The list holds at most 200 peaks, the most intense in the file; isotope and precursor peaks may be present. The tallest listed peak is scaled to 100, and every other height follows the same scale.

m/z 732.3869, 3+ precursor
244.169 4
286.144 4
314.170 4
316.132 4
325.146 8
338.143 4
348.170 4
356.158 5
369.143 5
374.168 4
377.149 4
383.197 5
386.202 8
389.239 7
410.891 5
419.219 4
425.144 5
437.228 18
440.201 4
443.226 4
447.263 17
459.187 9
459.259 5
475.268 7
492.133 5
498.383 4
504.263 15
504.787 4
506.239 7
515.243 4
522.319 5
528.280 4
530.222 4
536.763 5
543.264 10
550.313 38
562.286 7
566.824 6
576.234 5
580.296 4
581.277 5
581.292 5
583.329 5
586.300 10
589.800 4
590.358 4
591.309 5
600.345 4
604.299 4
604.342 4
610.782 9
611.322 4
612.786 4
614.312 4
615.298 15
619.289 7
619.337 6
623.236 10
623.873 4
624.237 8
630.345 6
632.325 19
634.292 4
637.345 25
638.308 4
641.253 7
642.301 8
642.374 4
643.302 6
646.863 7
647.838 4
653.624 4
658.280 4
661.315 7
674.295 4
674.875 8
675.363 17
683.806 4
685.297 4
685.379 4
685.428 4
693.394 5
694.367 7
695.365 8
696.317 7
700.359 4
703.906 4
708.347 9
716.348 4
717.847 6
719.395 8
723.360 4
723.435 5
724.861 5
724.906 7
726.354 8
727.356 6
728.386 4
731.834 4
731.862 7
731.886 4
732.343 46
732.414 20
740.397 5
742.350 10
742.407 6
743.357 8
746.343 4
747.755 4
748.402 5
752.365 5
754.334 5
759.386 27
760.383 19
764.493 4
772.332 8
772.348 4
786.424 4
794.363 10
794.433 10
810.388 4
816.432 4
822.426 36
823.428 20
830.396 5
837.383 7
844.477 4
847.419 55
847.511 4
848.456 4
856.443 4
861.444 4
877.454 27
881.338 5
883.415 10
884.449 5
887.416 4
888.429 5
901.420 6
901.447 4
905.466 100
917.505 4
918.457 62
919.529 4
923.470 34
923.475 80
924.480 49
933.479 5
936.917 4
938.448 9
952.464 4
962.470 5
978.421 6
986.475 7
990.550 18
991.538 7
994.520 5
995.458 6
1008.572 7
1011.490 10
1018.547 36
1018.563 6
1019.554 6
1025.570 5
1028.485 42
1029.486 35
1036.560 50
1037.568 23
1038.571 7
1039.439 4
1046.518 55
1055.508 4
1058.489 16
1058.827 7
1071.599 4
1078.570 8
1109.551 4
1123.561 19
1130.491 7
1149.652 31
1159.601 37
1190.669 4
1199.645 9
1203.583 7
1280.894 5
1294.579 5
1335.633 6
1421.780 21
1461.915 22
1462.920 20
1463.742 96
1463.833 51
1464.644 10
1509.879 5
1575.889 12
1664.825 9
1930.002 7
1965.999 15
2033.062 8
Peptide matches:
  HWIISGQTLLQASQQDLEK (99%)
Modified residues: none
Error: +0.3 ppm
Cleavages seen: 13 of 18
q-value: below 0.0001
Protein match: Liprin-beta-1 (Ppfibp1, Q8C8U0)
Location: 629-647
Identified fragments: 905.466: b8-18 | 923.475: b8 | 918.457: y8 | 847.419: y7 | 1046.518: y9 | 1036.560: b9 | 924.480: b8 isotope | 1028.485: y9-18 | 550.313: b4 | 1159.601: y10 | 1018.547: b9-18 | 822.426: b7 | 1029.486: y9-18 isotope | 1149.652: b10 | 637.345: b5 | 1037.568: b9 isotope | 823.428: b7 isotope | 632.325: y5 | 437.228: b3 | 615.298: y5-17 | 504.263: y4 | 794.433: a7 | 459.187: SQQD internal | 386.202: ISGQ internal | 674.875: b12^2 | 1038.571: b9 2nd isotope | 389.239: y3 | 694.367: b6 | 619.337: b5-18 | 901.420: y8-17 | 742.407: y13-18^2 | 1019.554: b9-18 isotope | 630.345: b11-18^2 | 522.319: a4 | 830.396: y7-17 | 374.168: SGQT internal | 614.312: y5-18 | 580.296: y10^2 | 515.243: y9-17^2 | 419.219: b3-18

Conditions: Species sampled: Mus musculus. The sample: material: bone marrow myeloma cells; treatment: immunoprecipitation with anti-YBX1 antibody; extract: YBX1 immunoprecipitate, in-gel trypsin digest. The digesting enzyme was trypsin. Peptides were fragmented with CID and the spectra were recorded on Q Exactive HF.